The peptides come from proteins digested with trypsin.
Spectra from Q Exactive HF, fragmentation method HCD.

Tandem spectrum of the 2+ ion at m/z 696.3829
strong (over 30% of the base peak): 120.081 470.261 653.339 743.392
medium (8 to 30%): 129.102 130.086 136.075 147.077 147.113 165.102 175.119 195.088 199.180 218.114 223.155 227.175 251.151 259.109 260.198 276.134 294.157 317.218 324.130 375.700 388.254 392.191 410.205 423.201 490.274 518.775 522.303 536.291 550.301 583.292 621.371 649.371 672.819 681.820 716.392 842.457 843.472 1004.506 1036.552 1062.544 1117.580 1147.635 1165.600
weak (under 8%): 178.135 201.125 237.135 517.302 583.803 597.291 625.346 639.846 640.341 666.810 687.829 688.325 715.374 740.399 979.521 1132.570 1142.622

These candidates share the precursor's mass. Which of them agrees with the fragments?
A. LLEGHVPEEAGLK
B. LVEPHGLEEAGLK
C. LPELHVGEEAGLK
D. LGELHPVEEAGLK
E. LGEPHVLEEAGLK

A

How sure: confident
Peak annotations:
  129.102 y1-H2O
  130.086 y1-NH3
  147.113 y1
  199.180 a2
  227.175 b2
  260.198 y2
  294.157 internal GHV
  317.218 y3
  324.130 internal EGH
  388.254 y4
  423.201 internal EGHV
  517.302 y5
  518.775 y10²⁺
  522.303 a5
  550.301 b5
  583.292 y11²⁺
  597.291 internal PEEAGL
  621.371 a6
  639.846 y12²⁺
  649.371 b6
  743.392 y7
  842.457 y8
  979.521 y9
  1004.506 b9
  1036.552 y10
  1132.570 b11
  1165.600 y11